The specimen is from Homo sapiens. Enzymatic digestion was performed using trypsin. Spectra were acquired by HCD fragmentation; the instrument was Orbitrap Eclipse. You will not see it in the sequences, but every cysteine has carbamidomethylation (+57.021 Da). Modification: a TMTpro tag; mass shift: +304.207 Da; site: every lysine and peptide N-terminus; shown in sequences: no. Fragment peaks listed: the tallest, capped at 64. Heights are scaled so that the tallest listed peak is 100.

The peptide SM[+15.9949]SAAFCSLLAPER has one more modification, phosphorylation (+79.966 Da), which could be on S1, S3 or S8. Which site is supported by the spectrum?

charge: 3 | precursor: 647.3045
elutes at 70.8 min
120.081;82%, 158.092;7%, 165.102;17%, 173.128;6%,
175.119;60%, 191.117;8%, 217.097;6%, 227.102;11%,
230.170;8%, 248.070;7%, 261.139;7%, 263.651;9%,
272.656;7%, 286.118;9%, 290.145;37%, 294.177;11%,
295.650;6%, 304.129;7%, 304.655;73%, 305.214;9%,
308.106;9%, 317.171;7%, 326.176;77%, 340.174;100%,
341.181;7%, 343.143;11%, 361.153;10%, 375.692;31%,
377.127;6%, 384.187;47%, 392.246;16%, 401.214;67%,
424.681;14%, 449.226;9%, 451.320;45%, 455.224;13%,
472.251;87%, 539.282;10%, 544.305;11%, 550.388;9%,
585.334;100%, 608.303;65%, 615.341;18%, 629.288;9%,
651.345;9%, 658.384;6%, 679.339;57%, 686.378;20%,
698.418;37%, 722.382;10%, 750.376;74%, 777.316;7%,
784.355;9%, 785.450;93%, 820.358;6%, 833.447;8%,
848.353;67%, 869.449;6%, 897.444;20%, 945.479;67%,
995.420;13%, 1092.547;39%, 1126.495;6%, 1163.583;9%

The evidence from b1 at 392.246 and b2 at 539.282 fits S3 and not S1. y7 at 785.450, b5 at 848.353 and y8 at 945.479: consistent with S3, not with S8. The modified residue is S3: SM[+15.9949]S[+79.9663]AAFCSLLAPER.

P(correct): 0.95
Marked peaks: 120.081 = Imm-F, 158.092 = y1-NH3, 175.119 = y1, 227.102 = internal PE, 248.070 = internal CS, 305.214 = whole tag, 308.106 = internal FC, 343.143 = internal CSL-H2O, 361.153 = internal CSL, 384.187 = y3-NH3, 392.246 = b1, 401.214 = y3, 455.224 = y4-NH3, 472.251 = y4, 539.282 = b2, 585.334 = y5, 608.303 = b3-H3PO4, 679.339 = b4-H3PO4, 698.418 = y6, 750.376 = b5-H3PO4, 777.316 = b4, 784.355 = b5-CH4SO, 785.450 = y7, 820.358 = a5, 848.353 = b5, 897.444 = b6-H3PO4, 945.479 = y8, 995.420 = b6, 1092.547 = y9, 1163.583 = y10